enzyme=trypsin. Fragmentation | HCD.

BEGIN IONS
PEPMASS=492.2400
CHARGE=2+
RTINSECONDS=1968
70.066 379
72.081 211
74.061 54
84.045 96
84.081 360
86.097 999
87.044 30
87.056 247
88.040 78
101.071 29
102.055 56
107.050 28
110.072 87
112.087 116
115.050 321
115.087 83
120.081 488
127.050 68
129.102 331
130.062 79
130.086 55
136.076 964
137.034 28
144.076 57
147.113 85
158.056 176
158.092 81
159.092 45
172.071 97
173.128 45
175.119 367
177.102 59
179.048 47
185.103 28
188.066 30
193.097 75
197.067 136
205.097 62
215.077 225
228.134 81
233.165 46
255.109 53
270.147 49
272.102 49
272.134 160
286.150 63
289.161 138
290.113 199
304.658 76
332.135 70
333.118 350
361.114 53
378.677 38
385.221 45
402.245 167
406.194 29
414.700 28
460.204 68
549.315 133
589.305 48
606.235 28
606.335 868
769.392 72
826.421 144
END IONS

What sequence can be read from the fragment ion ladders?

The neutral mass calculated from the precursor m/z 492.2400 and charge 2+ is 982.465 Da.

y ions, from the C-terminus, starting at water plus a proton (19.018):
y1 175.119: +156.101 = R
y2 289.161: +114.042 = N
y3 402.245: +113.084 = L/I
y4 549.315: +147.070 = F
y5 606.335: +57.020 = G
y6 769.392: +163.057 = Y
y7 826.421: +57.029 = G
Gap from the last y ion to MH+: 157.05 = N with the terminal +43.01

b ions: N-terminus first, starting mass one proton (1.007):
b1 158.056: +157.049 = N with the terminal +43.01
b2 215.077: +57.021 = G

The matched peptide is (+43.01)-NGYGFINR, calculated mass 982.462 Da. Caveat: nothing in these steps tells L from I.

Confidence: 99%
Ion assignments: 86.097 = L/I immonium | 87.056 = N immonium | 112.087 = R-NH3 immonium | 120.081 = F immonium | 130.062 = a1 | 136.076 = Y immonium | 158.056 = b1 | 158.092 = y1-NH3 | 175.119 = y1 | 177.102 = internal-GF-CO | 197.067 = b2-H2O | 205.097 = internal-GF | 215.077 = b2 | 228.134 = internal-IN | 272.134 = y2-NH3 | 289.161 = y2 | 361.114 = b3-NH3 | 385.221 = y3-NH3 | 402.245 = y3 | 549.315 = y4 | 589.305 = y5-NH3 | 606.335 = y5 | 769.392 = y6 | 826.421 = y7